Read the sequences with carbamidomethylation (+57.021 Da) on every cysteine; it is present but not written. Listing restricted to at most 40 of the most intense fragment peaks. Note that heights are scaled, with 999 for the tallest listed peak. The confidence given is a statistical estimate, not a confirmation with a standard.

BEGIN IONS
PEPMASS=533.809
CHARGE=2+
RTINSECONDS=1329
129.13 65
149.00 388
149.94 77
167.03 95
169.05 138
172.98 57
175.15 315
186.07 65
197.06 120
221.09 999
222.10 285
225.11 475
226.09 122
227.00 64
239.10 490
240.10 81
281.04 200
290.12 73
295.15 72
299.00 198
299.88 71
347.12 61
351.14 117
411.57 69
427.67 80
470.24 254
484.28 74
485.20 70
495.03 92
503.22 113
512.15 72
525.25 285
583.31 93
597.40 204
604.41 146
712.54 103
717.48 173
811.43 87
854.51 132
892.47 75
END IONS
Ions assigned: 239.10 -> b2-NH3 | 175.15 -> y1 | 470.24 -> b4 | 597.40 -> y5 | 712.54 -> y6 | 583.31 -> b5 | 811.43 -> y7 | 892.47 -> b8 | 484.28 -> y4 | 347.12 -> y3
Proposed peptide: VRVDIHTAR
Estimated confidence: confident
Mods: none | Cleavages seen: 6 of 8 | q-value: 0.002 | From protein: Small ribosomal subunit protein uS3 (rpsC, A0QSD7) | Species: Mycolicibacterium smegmatis | Precursor neutral mass: 1065.603 Da

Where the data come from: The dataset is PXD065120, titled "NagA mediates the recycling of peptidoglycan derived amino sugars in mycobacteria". Sample origin: Mycolicibacterium smegmatis. Conditions of this sample: material: whole cells; medium: Middlebrook 7H9; time: mid-exponential phase (OD600 0.8); genotype: wild type. Proteins were cut into peptides with trypsin. These spectra were measured on Orbitrap Fusion. The fragment scans are low resolution (about ±0.5 m/z).